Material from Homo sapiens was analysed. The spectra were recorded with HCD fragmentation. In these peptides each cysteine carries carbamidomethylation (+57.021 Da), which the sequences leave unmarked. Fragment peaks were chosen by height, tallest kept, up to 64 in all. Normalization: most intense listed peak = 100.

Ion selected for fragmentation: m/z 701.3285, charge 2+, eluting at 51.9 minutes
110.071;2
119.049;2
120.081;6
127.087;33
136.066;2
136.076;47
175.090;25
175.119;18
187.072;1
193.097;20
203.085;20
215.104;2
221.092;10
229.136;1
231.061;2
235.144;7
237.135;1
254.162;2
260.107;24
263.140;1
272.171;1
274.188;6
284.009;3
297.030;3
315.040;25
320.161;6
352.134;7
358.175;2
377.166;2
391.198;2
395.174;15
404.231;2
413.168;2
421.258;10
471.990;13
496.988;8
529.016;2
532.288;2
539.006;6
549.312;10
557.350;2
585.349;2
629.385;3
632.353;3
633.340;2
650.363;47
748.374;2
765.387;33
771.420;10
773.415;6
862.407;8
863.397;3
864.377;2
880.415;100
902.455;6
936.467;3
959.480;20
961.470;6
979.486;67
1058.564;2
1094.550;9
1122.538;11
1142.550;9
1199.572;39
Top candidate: AMGYVDDTQFVR
Conf.: confident, 99%
Mods: none
Molecular formula: C61H92N16O20S
Monoisotopic mass: 1400.6395 Da
Error: +2.1 ppm
Intensity explained: 72%
Protein match: HLA class I histocompatibility antigen, alpha chain G (HLA-G, P17693)
Position in protein: 48-59
Annotation: 120.081 -> imm F, 136.076 -> imm Y, 175.090 -> a2, 175.119 -> y1, 193.097 -> int GY-CO, 203.085 -> b2, 215.104 -> int VD, 221.092 -> int GY, 231.061 -> int DD, 235.144 -> int YV-CO, 260.107 -> b3, 263.140 -> int YV, 274.188 -> y2, 320.161 -> int GYV, 352.134 -> int MGY, 404.231 -> y3-NH3, 421.258 -> y3, 532.288 -> y4-NH3, 549.312 -> y4, 632.353 -> y5-H2O, 633.340 -> y5-NH3, 650.363 -> y5, 765.387 -> y6, 862.407 -> y7-H2O, 863.397 -> y7-NH3, 880.415 -> y7, 961.470 -> y8-H2O, 979.486 -> y8, 1142.550 -> y9, 1199.572 -> y10